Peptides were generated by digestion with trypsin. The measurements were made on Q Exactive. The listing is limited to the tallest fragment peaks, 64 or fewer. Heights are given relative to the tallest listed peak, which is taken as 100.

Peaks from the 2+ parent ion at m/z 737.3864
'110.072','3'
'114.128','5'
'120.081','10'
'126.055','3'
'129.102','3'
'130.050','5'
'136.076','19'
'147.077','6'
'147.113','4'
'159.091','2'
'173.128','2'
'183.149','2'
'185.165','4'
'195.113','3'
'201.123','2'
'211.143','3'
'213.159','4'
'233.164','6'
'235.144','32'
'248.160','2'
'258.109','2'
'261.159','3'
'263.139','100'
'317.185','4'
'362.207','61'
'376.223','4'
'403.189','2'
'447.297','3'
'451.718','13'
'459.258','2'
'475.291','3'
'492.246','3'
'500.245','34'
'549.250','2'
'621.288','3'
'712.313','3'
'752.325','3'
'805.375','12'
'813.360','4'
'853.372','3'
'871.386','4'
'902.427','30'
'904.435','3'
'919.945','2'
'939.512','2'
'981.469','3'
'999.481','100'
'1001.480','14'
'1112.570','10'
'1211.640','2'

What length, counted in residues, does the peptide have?
The peptide has 13 residues.

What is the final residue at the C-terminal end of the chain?
K (lysine).

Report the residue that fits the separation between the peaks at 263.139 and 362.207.
The separation is 99.068, consistent with valine (V) at residue mass 99.068.

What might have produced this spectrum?
VYVLPPPAEEMTK - very strong

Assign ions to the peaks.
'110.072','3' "unassigned"
'114.128','5' "unassigned"
'120.081','10' "unassigned"
'126.055','3' "unassigned"
'129.102','3' "y1-H2O"
'130.050','5' "unassigned"
'136.076','19' "Y immonium"
'147.077','6' "unassigned"
'147.113','4' "y1"
'159.091','2' "unassigned"
'173.128','2' "unassigned"
'183.149','2' "internal LP-CO"
'185.165','4' "internal VL-CO"
'195.113','3' "internal PP"
'201.123','2' "unassigned"
'211.143','3' "internal LP"
'213.159','4' "internal VL"
'233.164','6' "unassigned"
'235.144','32' "a2"
'248.160','2' "y2"
'258.109','2' "unassigned"
'261.159','3' "unassigned"
'263.139','100' "b2"
'317.185','4' "unassigned"
'362.207','61' "b3"
'376.223','4' "internal YVL"
'403.189','2' "y7^2+"
'447.297','3' "a4"
'451.718','13' "y8^2+"
'459.258','2' "unassigned"
'475.291','3' "b4"
'492.246','3' "internal PPPAE"
'500.245','34' "y9^2+"
'549.250','2' "unassigned"
'621.288','3' "internal PPPAEE"
'712.313','3' "unassigned"
'752.325','3' "unassigned"
'805.375','12' "y7"
'813.360','4' "unassigned"
'853.372','3' "unassigned"
'871.386','4' "unassigned"
'902.427','30' "y8"
'904.435','3' "unassigned"
'919.945','2' "unassigned"
'939.512','2' "unassigned"
'981.469','3' "y9-H2O"
'999.481','100' "y9"
'1001.480','14' "unassigned"
'1112.570','10' "y10"
'1211.640','2' "y11"

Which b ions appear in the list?
b2, b3 and b4.

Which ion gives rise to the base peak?
mz=263.139; ion=b2; description=the first 2 residues (VY), charge 1+

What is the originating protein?
Ig gamma-2A chain C region secreted form (P01864), residues 236 to 248; it is shared, with other genes numbering 4.

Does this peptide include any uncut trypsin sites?
Zero.